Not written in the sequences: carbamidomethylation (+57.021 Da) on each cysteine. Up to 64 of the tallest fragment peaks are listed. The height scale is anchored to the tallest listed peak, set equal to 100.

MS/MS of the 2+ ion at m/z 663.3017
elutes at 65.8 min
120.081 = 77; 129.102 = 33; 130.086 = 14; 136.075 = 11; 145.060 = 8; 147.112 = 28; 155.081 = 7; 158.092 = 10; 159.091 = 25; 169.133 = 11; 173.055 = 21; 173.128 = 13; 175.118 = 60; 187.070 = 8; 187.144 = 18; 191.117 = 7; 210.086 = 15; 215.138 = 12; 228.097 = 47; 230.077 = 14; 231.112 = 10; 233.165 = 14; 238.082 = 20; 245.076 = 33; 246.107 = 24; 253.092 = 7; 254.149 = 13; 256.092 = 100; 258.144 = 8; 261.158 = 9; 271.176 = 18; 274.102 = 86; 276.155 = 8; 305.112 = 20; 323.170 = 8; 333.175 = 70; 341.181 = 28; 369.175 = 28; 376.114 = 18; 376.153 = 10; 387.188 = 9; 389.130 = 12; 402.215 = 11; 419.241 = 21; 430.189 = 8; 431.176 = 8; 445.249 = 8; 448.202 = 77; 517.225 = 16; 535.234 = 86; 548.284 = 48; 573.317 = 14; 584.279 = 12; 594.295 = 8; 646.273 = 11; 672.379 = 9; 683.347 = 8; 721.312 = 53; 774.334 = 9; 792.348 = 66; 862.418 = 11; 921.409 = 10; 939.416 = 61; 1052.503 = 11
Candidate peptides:
  DGTLFAWSN(deam)GEK | 0.99
Mods: deamidation on N9
Calculated mass: 1324.5935 Da
Cleavages seen: 10 of 11
Precursor neutral mass: 1324.589 Da
Matched peaks:
m/z 120.081: imm F
m/z 129.102: y1-18
m/z 130.086: y1-17
m/z 145.060: a2
m/z 147.112: y1
m/z 159.091: imm W
m/z 173.055: b2
m/z 187.070: int(GE)
m/z 187.144: int(TL-28)
m/z 215.138: int(TL)
m/z 233.165: int(LF-28)
m/z 246.107: a3
m/z 256.092: b3-18
m/z 258.144: y2-18
m/z 261.158: int(LF)
m/z 274.102: b3
m/z 276.155: y2
m/z 333.175: y3
m/z 369.175: b4-18
m/z 387.188: b4
m/z 389.130: int(SN(deam)GE)
m/z 430.189: y4-18
m/z 431.176: y4-17
m/z 448.202: y4
m/z 517.225: y5-18
m/z 535.234: y5
m/z 721.312: y6
m/z 774.334: y7-18
m/z 792.348: y7
m/z 921.409: y8-18
m/z 939.416: y8
m/z 1052.503: y9

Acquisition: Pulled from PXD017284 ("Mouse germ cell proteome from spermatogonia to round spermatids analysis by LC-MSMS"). The sample is from Mus musculus. Sample details: material: male germ cells; fraction: fraction 1. Peptides were generated by digestion with trypsin. Fragmentation by HCD; spectra measured on Q Exactive HF.